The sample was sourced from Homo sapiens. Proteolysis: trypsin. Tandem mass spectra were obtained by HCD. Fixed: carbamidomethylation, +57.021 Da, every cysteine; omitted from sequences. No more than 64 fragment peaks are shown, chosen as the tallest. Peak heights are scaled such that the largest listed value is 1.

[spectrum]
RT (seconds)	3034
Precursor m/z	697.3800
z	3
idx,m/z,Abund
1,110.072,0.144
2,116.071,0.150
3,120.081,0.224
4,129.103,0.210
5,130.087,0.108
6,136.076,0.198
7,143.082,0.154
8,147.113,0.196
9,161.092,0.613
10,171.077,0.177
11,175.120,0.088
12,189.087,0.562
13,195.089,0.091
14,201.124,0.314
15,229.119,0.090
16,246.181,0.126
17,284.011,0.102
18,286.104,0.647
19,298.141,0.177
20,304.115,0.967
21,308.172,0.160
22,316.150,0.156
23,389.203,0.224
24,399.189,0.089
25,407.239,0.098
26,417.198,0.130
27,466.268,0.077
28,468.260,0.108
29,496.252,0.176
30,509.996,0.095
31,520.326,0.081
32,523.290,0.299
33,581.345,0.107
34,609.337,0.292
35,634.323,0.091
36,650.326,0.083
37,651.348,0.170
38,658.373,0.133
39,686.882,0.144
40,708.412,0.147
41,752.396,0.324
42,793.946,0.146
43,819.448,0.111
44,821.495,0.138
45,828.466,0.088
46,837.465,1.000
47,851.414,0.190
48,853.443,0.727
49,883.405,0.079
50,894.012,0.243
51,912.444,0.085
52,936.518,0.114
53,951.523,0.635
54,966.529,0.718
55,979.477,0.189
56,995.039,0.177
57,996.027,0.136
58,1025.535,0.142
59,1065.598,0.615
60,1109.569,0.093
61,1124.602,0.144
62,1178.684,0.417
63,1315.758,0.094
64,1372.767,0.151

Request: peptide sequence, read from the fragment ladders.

Precursor (3+) at m/z 697.3800: neutral mass 2089.118 Da.

y ladder, read from the C-terminal end, beginning with water plus a proton (19.018):
y1 147.113: +128.095 = K
y2 246.181: +99.068 = V
y4 466.268: +220.087 = a gap that may be G + Y (this step gives no order)
y5 523.290: +57.022 = G
y6 651.348: +128.058 = Q
y7 752.396: +101.048 = T
y8 853.443: +101.047 = T
y9 966.529: +113.086 = L/I
y10 1065.598: +99.069 = V
y11 1178.684: +113.086 = L/I
y12 1315.758: +137.074 = H
y13 1372.767: +57.009 = G
From the final y ion to the whole peptide (MH+): 717.36 = a stretch of undetermined residues

b series, read from the N-terminus, beginning at a proton (1.007):
b2 189.087: +188.080 = a gap that may be G + M, or S + T (this step gives no order)
b3 304.115: +115.028 = D
b4 417.198: +113.083 = L/I
b? 912.444: +495.246 = a stretch of undetermined residues
b? 1025.535: +113.091 = L/I
b? 1124.602: +99.067 = V

The complement of y 1372.767 lies 301.17 from b 417.198: a stretch of undetermined residues

These steps get as far as [188.080 Da]DL[301.17 Da]GHLVLTTQG[220.087 Da]VK, leaving the gaps open. L is written for L/I.

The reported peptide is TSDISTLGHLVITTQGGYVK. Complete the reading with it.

188.080: TS, 188.080 by calculation
301.17: STL, 301.164 by calculation
220.087: GY, 220.085 by calculation
The peptide's calculated mass is 2089.106 Da.

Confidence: 99%
What each peak is:
837.47: y16^2
304.12: b3
853.44: y8
966.53: y9
286.10: b3-18
951.52: y18^2
1065.60: y10
161.09: a2
189.09: b2
1178.68: y11
752.40: y7
201.12: int. IS
523.29: y5
894.01: y17^2
389.20: a4
129.10: y1-18
136.08: imm. Y
147.11: y1
171.08: b2-18
298.14: int. SDI-18
995.04: y19^2
651.35: y6
308.17: int. LGH
316.15: int. SDI
1372.77: y13
793.95: y15^2
110.07: imm. H
1124.60: b11
686.88: y13^2
1025.54: b10
658.37: y12^2
417.20: b4
246.18: y2
130.09: y1-17
407.24: int. GHLV
1315.76: y12
195.09: int. GH
634.32: y6-17
229.12: int. DI
399.19: b4-18
828.47: y16-18^2
912.44: b9
466.27: y4